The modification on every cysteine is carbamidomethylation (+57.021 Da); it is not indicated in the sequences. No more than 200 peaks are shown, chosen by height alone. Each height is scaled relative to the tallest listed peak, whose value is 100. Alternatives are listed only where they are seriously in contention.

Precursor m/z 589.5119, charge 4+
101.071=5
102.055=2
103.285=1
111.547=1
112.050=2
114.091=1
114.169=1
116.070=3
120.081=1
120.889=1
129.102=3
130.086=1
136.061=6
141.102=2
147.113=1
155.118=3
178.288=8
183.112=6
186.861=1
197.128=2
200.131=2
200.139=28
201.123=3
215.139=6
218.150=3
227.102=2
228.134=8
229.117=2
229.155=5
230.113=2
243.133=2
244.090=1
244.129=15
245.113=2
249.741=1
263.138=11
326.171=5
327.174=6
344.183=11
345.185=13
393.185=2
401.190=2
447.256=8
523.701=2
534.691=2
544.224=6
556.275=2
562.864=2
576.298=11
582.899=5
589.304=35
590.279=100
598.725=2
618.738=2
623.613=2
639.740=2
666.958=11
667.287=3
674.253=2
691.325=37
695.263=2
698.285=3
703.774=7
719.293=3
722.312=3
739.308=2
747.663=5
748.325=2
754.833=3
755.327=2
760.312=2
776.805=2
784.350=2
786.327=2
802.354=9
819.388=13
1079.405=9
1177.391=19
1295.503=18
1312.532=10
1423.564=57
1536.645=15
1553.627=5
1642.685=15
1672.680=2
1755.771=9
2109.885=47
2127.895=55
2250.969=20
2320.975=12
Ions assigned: 147.113 y(1), 218.150 y(2), 447.256 y(4), 576.298 y(5), 691.325 y(6), 819.388 y(7), 786.327 y(13) 2+, 1642.685 y(14), 1755.771 y(15), 2127.895 y(18), 228.134 b(2), 1295.503 b(11), 1423.564 b(12), 1536.645 b(13), 129.102 y(1)-H2O, 130.086 y(1)-NH3, 201.123 y(2)-NH3, 802.354 y(7)-NH3, 401.190 y(7)-H2O 2+, 1553.627 y(13)-H2O, 2109.885 y(18)-H2O, 200.139 a(2), 215.139 LE-CO internal, 230.113 TQ internal, 243.133 LE internal, 244.090 DQ internal, 101.071 imm Q, 102.055 imm E
Candidates: {"NLEDQLAETQDQLQDETQAK with a calcium ion in place of two protons (+37.947 Da) (unlocalised)": "highly likely"}
From protein: Uncharacterized protein (A0A913XA20); Organism: Exaiptasia diaphana; Precursor neutral mass: 2354.018 Da

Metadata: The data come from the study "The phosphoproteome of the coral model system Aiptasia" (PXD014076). Material from Exaiptasia diaphana was analysed. Recorded for this sample: material: whole anemones; extract: TiO2 phosphopeptide enrichment after high pH fractionation. Digestion: trypsin. Note that fragments of known charge are reported as if singly charged.